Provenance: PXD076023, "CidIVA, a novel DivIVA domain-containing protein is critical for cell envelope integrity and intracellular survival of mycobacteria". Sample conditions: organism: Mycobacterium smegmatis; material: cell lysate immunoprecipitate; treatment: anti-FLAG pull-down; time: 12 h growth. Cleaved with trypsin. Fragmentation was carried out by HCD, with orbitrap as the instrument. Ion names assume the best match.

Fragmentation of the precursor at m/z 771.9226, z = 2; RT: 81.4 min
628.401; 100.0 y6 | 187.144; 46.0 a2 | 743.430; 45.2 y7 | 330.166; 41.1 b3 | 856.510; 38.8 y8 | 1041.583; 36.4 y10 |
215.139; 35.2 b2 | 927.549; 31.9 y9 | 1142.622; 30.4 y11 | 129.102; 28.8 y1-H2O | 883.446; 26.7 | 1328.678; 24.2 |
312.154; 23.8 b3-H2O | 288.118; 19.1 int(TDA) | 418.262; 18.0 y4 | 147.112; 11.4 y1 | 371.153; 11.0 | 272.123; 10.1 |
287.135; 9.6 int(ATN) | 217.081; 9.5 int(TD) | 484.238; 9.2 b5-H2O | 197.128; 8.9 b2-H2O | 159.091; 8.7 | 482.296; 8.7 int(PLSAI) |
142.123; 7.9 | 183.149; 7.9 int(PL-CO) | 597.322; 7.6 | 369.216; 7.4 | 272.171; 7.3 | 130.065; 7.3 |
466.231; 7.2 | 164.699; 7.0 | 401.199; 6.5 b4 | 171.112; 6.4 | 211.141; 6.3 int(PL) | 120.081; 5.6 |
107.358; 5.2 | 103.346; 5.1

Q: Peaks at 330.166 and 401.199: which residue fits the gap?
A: The match is alanine (A): gap 71.033, residue mass 71.037.

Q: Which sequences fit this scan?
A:
1. ITDATNAIDPLSAIK (99%)

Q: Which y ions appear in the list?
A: y1, y4, y6, y7, y8, y9, y10 and y11.